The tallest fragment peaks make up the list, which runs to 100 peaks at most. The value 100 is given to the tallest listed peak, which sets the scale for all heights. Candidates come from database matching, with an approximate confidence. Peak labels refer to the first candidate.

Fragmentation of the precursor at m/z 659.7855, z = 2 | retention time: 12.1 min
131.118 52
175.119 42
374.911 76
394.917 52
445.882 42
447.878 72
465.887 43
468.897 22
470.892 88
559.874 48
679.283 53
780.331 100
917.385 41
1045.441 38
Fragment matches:
175.119: y1 +R
679.283: y5
780.331: y6 +T
917.385: y7 +H
1045.441: y8 +Q
Proposed peptide: LC(+57.02)QHTC(+57.02)ENTR
Reliability: 0.99
Competing matches: none found
Molecular formula: C50H83N19O19S2 | Mass error: +0.8 ppm | Explained intensity: 36% | Backbone bonds with an ion: 5 of 9 | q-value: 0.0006 | Source protein: Fibulin-2 (FBLN2, F6YCN2) | Position in protein: 958-967 | Neutral mass: 1317.556 Da

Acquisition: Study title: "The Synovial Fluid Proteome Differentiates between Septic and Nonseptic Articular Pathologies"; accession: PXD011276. In terms of species, the sample is from Equus caballus. Sample details: material: synovial fluid; health: osteoarthritis; extract: ProteoMiner low-abundance protein enrichment, on-bead tryptic digest. Proteins were proteolysed with trypsin. Data acquired on Q Exactive.